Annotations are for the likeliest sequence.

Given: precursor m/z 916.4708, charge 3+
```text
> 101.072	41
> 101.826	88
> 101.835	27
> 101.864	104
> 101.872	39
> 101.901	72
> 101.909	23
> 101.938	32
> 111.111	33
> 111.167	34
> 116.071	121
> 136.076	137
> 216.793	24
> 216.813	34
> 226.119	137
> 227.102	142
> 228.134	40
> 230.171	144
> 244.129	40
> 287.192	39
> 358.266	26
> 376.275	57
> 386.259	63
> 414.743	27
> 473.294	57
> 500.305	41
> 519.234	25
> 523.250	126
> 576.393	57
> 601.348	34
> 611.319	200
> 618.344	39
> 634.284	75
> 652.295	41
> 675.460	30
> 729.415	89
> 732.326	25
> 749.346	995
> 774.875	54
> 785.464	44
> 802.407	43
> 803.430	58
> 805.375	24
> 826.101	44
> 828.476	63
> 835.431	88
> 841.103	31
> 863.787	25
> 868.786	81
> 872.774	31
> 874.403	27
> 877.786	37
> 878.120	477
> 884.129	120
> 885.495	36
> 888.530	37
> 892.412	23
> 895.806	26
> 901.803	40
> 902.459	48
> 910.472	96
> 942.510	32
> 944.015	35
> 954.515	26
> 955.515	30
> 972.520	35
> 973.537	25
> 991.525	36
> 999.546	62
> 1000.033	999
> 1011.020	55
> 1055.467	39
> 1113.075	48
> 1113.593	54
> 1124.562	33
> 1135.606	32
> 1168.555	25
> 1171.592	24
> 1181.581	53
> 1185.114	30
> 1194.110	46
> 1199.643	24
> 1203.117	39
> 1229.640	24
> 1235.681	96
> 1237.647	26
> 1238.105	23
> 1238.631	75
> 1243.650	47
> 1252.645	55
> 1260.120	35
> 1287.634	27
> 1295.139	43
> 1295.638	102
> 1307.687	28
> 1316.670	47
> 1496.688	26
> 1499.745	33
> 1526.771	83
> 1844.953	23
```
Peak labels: no assignments
Proposed sequence: unassigned
Precursor neutral mass: 2746.391 Da

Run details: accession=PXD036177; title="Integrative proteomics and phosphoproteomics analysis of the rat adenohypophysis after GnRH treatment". Source organism: Rattus norvegicus. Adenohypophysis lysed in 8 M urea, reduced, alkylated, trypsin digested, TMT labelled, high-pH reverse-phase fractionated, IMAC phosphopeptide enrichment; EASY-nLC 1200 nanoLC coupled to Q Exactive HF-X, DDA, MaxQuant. Sample conditions: material: adenohypophysis; multiplexed conditions: negative control and GnRH (gonadorelin) treated. The digestion used trypsin. Fragmented using HCD.